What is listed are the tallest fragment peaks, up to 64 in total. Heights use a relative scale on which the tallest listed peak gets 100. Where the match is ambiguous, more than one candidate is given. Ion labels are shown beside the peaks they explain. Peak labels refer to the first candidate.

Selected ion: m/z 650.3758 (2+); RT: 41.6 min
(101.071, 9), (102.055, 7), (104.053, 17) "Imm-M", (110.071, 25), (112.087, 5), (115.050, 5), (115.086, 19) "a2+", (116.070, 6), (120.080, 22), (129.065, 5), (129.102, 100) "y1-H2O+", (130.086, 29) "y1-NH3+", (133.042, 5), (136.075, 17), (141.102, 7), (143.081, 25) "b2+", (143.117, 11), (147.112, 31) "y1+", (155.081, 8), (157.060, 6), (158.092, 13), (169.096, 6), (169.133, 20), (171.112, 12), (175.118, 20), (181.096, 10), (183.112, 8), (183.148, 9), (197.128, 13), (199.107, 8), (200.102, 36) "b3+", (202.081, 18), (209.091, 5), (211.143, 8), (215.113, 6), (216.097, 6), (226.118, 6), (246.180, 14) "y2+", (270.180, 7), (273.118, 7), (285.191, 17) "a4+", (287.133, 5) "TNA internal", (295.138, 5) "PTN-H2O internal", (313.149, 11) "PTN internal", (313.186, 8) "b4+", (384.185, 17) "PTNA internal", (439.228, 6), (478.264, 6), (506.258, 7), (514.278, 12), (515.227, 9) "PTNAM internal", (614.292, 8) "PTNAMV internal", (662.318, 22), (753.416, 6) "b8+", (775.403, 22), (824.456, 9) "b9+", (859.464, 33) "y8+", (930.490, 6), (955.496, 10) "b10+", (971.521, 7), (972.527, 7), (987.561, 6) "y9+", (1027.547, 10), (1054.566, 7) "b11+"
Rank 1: AAGLKPTNAMVVK
Reliability: 99%
Other candidates: none in contention
Modifications: none; Chemical formula: C57H102N16O16S; Calculated mass: 1298.7380 Da; Error: -0.8 ppm; Measured neutral mass: 1298.737 Da

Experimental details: Sample species: Brugia malayi. Sample details: material: microfilariae; time: microfilariae; treatment: PNGase F deglycosylation in 18O water; extract: total tryptic peptides (no enrichment). The proteins had been digested by trypsin. Acquisition: HCD on Q Exactive.